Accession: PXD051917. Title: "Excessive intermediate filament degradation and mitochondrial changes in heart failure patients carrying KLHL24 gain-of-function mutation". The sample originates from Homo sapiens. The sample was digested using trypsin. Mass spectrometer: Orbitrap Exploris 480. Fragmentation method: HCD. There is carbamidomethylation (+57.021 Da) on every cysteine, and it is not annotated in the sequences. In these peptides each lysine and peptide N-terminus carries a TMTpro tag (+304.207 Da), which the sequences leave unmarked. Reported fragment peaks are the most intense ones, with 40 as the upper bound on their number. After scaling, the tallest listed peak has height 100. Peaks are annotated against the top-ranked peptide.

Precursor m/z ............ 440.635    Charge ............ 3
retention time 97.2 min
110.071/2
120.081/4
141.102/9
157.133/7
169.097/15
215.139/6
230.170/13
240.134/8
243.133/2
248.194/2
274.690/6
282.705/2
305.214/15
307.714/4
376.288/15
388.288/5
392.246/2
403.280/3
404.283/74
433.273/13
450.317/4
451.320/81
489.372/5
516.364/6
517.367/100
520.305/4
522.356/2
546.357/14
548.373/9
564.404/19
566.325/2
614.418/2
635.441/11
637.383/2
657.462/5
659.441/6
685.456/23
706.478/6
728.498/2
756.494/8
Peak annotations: 451.320 y1 +K, 564.404 y2 +L, 282.705 y2^2, 635.441 y3 +A, 706.478 y4 +A, 404.283 b1 +V, 517.367 b2 +I, 614.418 b3 +P, 685.456 b4 +A, 756.494 b5 +A, 376.288 a1, 489.372 a2, 657.462 a4, 728.498 a5, 141.102 int. PA-28, 169.097 int. PA, 240.134 int. PAA, 305.214 cleaved tag
Candidate: VIPAALK, 99%
Share of listed intensity explained: 77%; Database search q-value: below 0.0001; Organism: Homo sapiens; Precursor neutral mass: 1318.883 Da; Residues whose order the peaks leave open: none